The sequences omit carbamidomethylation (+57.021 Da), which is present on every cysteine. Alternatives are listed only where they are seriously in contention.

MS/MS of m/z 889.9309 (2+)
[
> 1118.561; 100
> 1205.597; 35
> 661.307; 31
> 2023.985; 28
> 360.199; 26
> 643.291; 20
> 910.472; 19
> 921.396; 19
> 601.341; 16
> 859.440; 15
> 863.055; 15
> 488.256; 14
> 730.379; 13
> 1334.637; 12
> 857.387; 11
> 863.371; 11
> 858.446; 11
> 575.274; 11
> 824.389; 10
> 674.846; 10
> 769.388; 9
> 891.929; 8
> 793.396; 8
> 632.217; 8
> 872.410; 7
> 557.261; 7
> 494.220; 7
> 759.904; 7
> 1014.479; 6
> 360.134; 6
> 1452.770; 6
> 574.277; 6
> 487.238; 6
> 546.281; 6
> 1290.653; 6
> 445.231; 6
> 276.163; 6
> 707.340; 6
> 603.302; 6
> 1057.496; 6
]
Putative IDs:
#1 ITETESPYQELQGQR (very high, 99%)
Modifications: none
Molecular formula: C75H119N21O29
Matched intensity: 56%
Protein: TYRO protein tyrosine kinase-binding protein (TYROBP, O43914)
Location: 84-98
Species: Homo sapiens
Residues whose order the peaks leave open: I1-T4, P7-Y8, G13-R15
Ion assignments:
[
> 1118.561; 100 y9
> 1205.597; 35 y10
> 661.307; 31 b6
> 2023.985; 28 ?
> 360.199; 26 y3
> 643.291; 20 b6-H2O
> 910.472; 19 ?
> 921.396; 19 ?
> 601.341; 16 y5
> 859.440; 15 ?
> 863.055; 15 ?
> 488.256; 14 y4
> 730.379; 13 y6
> 1334.637; 12 y11
> 857.387; 11 ?
> 863.371; 11 ?
> 858.446; 11 y7
> 575.274; 11 ?
> 824.389; 10 y14-H2O++
> 674.846; 10 ?
> 769.388; 9 ?
> 891.929; 8 ?
> 793.396; 8 ?
> 632.217; 8 ?
> 872.410; 7 ?
> 557.261; 7 ?
> 494.220; 7 ?
> 759.904; 7 ?
> 1014.479; 6 ?
> 360.134; 6 ?
> 1452.770; 6 ?
> 574.277; 6 b5
> 487.238; 6 ?
> 546.281; 6 a5
> 1290.653; 6 ?
> 445.231; 6 b4
> 276.163; 6 ?
> 707.340; 6 ?
> 603.302; 6 y10++
> 1057.496; 6 ?
]

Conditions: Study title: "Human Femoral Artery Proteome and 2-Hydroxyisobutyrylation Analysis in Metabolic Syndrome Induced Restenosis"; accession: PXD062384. In terms of species, the sample is from Homo sapiens. Protease used: trypsin. The instrument used was timsTOF Pro. Multiply charged fragments may be listed at their singly charged m/z, since the data were charge-deconvoluted.